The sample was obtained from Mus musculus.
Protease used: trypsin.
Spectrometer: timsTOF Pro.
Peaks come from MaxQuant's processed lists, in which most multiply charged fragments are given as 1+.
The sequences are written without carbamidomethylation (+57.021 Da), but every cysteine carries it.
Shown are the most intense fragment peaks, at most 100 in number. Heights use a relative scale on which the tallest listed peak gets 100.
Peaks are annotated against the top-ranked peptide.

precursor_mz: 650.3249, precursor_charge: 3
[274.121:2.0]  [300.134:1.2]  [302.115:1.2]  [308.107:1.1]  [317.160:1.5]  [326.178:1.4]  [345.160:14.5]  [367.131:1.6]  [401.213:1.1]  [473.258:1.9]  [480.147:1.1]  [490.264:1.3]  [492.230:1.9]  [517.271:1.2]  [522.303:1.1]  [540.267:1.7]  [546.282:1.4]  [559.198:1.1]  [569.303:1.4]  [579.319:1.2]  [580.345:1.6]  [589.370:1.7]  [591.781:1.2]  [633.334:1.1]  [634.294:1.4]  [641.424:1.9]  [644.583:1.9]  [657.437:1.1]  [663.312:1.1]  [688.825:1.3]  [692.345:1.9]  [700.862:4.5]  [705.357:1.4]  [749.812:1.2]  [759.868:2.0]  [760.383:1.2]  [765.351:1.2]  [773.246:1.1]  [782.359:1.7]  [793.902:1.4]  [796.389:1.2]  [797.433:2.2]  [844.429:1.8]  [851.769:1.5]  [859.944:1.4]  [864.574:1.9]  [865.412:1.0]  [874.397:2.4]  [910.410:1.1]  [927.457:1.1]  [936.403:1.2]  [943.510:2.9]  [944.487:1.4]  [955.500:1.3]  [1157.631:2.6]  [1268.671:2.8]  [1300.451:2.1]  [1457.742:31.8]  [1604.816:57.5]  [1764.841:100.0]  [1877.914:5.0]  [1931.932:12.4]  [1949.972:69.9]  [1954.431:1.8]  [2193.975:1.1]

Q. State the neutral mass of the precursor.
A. The expression (m/z − 1.00728) × 3 evaluates to 1947.953 Da.

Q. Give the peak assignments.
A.
- 569.303: y5+
- 943.510: y8+
- 1157.631: y9+
- 579.319: y9++
- 700.862: y11++
- 1457.742: y12+
- 1604.816: y13+
- 1764.841: y14+
- 1877.914: y15+
- 345.160: b3+
- 492.230: b4+
- 634.294: b10++
- 1268.671: y10-NH3+
- 692.345: y11-NH3++
- 793.902: y13-H2O++
- 317.160: a3+
- 274.121: internal LC
- 308.107: internal CF
- 490.264: internal QK(hib)F

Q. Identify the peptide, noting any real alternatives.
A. ALCFGDQK(hib)FNLHEVGK
Chance of being right: 90%

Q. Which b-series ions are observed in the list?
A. b3, b4 and b10.